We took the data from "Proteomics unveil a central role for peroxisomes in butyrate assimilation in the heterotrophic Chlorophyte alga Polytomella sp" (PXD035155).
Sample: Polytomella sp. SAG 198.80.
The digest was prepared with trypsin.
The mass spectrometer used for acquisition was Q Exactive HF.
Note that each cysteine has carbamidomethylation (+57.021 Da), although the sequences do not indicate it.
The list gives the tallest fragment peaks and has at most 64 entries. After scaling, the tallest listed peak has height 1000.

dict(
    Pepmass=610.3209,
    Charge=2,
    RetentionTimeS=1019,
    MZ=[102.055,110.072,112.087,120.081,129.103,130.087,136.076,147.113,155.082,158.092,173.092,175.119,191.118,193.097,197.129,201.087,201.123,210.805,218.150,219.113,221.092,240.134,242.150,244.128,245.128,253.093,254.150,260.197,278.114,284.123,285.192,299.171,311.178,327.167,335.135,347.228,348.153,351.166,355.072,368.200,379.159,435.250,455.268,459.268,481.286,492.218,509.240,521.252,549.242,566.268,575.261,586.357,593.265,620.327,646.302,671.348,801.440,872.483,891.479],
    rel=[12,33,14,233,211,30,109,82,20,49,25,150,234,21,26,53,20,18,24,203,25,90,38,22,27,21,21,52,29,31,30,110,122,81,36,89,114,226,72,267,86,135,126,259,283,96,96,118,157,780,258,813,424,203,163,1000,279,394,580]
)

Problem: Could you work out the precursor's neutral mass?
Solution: The calculation (m/z − 1.00728) × 2 returns 1218.627 Da.

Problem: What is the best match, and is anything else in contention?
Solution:
1. FAEATNPAASKL, 99%

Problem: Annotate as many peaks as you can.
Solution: imm E (102.06), imm F (120.08), a2 (191.12), b2 (219.11), internal PAA (240.13), y2 (260.20), internal PAAS (327.17), y3 (347.23), b3 (348.15), y6 (586.36), y8 (801.44), y9 (872.48)

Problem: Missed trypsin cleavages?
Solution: 1 in total, after K11.

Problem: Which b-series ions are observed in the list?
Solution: b2 and b3.

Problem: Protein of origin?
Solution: superoxide dismutase (PPAR00522_LOCUS19972, A0A7S0VK88, Polytomella parva), residues 270 to 281.

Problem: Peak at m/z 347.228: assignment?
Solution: m/z 347.228 is assigned as y3, that is, the last 3 residues (SKL), charge 1+.